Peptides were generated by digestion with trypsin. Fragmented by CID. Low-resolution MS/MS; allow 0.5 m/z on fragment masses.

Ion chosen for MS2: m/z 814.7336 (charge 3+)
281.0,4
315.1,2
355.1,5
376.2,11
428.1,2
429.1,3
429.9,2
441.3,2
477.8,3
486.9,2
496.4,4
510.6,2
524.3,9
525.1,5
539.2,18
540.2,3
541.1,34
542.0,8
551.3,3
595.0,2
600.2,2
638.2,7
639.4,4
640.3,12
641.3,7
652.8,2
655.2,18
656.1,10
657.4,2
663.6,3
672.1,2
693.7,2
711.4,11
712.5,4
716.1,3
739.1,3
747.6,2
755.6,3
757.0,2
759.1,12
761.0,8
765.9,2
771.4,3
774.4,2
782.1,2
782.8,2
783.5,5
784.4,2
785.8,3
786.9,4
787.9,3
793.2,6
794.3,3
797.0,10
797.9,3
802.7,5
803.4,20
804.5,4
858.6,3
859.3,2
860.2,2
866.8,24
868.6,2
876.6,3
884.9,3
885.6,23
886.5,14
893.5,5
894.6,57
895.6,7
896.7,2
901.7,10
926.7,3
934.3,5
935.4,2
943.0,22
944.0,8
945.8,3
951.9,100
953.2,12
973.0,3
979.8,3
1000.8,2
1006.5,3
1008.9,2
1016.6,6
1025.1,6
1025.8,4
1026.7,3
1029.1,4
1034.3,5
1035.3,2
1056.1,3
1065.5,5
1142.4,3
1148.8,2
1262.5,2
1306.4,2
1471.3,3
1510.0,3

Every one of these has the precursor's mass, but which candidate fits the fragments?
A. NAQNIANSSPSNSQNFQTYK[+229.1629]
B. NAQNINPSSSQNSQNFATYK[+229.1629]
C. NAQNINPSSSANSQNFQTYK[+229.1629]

B
Match counts for b and y ions: 9 for A, 16 for B and 12 for C.

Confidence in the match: high
Peak identities: 376.2 = y1 | 539.2 = y2 | 640.3 = y3 | 711.4 = y4 | 759.1 = y11^2 | 894.6 = y14^2 | 951.9 = y15^2 | 428.1 = b4 | 541.1 = b5 | 655.2 = b6 | 866.8 = b16^2 | 901.7 = b17^2 | 885.6 = y14-18^2 | 638.2 = b6-17 | 540.2 = y2 iso1 | 542.0 = b5 iso1 | 656.1 = b6 iso1 | 712.5 = y4 iso1